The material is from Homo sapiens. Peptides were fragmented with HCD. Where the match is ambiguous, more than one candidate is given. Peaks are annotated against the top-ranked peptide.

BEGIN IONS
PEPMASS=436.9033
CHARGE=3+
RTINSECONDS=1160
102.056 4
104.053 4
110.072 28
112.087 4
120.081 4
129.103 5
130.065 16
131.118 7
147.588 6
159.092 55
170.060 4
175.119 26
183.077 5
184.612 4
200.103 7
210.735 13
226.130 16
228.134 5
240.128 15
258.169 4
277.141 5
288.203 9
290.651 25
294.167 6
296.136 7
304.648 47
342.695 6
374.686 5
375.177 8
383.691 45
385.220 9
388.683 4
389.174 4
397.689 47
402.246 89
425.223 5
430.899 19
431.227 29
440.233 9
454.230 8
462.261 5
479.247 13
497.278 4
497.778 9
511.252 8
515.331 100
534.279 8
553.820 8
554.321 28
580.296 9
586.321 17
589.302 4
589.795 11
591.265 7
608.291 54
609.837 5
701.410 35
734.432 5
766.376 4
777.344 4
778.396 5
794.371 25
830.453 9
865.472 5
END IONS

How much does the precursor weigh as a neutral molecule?
Neutral mass: 1307.688 Da; formula: (m/z − 1.00728) × 3.

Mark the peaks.
175.119 [y1]; 288.203 [y2]; 402.246 [y3]; 515.331 [y4]; 258.169 [y4^2]; 701.410 [y5]; 830.453 [y6]; 586.321 [y9^2]; 294.167 [b2]; 147.588 [b2^2]; 479.247 [b4]; 240.128 [b4^2]; 608.291 [b5]; 304.648 [b5^2]; 794.371 [b6]; 397.689 [b6^2]; 454.230 [b7^2]; 511.252 [b8^2]; 385.220 [y3-NH3]; 342.695 [y5-NH3^2]; 277.141 [b2-NH3]; 591.265 [b5-NH3]; 296.136 [b5-NH3^2]; 777.344 [b6-NH3]; 388.683 [b6-H2O^2]; 389.174 [b6-NH3^2]; 580.296 [a5]; 766.376 [a6]; 430.899 [precursor-H2O^3]; 431.227 [precursor-NH3^3]; 228.134 [int(IN)]; 102.056 [Imm-E]; 110.072 [Imm-H]; 112.087 [Imm-R-NH3]; 159.092 [Imm-W]

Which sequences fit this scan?
HRGQEWINLR
Est. probability: 0.99

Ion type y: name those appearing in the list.
y1, y2, y3, y4, y5, y6 and y9.

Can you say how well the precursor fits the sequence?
+2.6 ppm, based on a calculated m/z of 436.9022.

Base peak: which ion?
Identity of m/z 515.331: y4 - the last 4 residues (INLR), charge 1+.